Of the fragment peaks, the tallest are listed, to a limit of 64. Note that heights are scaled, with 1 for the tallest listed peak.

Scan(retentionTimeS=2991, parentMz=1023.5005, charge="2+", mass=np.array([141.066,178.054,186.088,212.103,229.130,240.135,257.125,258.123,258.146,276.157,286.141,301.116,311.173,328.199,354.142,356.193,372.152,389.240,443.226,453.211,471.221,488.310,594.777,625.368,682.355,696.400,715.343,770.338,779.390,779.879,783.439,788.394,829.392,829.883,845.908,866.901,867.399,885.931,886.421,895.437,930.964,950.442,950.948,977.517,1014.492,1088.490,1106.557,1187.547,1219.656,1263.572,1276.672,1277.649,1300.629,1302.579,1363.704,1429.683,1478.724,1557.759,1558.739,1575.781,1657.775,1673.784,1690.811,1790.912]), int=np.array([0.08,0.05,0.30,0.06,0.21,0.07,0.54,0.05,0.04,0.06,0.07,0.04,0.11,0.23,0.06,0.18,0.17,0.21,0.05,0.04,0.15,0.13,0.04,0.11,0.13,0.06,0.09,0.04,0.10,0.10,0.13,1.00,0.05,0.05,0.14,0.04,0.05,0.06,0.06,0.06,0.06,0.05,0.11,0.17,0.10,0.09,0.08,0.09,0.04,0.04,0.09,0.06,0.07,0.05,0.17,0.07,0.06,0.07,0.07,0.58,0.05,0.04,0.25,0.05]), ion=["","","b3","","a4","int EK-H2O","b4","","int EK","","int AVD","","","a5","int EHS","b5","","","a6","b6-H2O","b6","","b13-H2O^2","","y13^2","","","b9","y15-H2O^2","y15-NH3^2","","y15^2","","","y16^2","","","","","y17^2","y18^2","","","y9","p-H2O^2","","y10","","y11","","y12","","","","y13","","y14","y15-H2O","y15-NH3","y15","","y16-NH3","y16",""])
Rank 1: GGAAVDPDSGLEHSAHVLEKG, confident, 99%
PTMs: none
Explained intensity: 69%
Bond coverage: 10 of 20
Source protein: Poly [ADP-ribose] polymerase 1 (PARP1, P09874)
Position in protein: 529-549
Taxon: Homo sapiens

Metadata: The sample derives from Homo sapiens. Recorded for this sample: treatment: SP1 motif DNA; method: label-free; reduction/alkylation: DTT and iodoacetamide. Method used for fragmentation: HCD.